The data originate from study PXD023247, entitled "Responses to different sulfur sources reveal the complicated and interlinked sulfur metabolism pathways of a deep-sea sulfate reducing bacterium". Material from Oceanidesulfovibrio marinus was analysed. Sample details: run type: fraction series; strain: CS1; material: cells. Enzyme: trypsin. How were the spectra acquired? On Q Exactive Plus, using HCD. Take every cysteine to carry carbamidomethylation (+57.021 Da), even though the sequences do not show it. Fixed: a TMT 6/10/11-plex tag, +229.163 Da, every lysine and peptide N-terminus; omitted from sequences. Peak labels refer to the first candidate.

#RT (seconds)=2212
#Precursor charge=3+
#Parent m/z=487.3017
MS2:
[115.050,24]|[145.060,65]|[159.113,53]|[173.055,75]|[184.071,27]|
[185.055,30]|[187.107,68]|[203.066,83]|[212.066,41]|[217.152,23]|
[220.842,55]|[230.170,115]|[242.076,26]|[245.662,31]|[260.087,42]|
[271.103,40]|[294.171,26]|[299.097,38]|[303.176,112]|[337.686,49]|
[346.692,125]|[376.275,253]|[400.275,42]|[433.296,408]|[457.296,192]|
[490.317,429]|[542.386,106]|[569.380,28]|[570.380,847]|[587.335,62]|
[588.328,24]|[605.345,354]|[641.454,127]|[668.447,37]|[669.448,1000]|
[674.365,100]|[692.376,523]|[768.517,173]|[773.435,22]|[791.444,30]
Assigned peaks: 115.050 [internal GG], 145.060 [internal N(deam)G-CO], 159.113 [internal VS-CO], 173.055 [internal N(deam)G], 185.055 [internal SN(deam)-H2O], 187.107 [internal VS], 203.066 [internal SN(deam)], 217.152 [y2^2+], 230.170 [cleaved tag], 242.076 [internal SN(deam)G-H2O], 245.662 [y3^2+], 260.087 [internal SN(deam)G], 303.176 [y4^2+], 337.686 [y5-H2O^2+], 346.692 [y5^2+], 376.275 [y1], 400.275 [b2], 433.296 [y2], 457.296 [b3], 490.317 [y3], 542.386 [a4], 570.380 [b4], 587.335 [y4-H2O], 605.345 [y4], 641.454 [a5], 669.448 [b5], 674.365 [y5-H2O], 692.376 [y5], 768.517 [b6], 773.435 [y6-H2O], 791.444 [y6]
Peptide candidates: {"GIGLVVSN(deam)GGK": 0.99}
PTMs: deamidation on N8
Calculated monoisotopic mass: 1458.8812 Da
Error: +1.4 ppm
Organism: Oceanidesulfovibrio marinus
Neutral mass: 1458.883 Da
Residues whose order the peaks leave open: G1-I2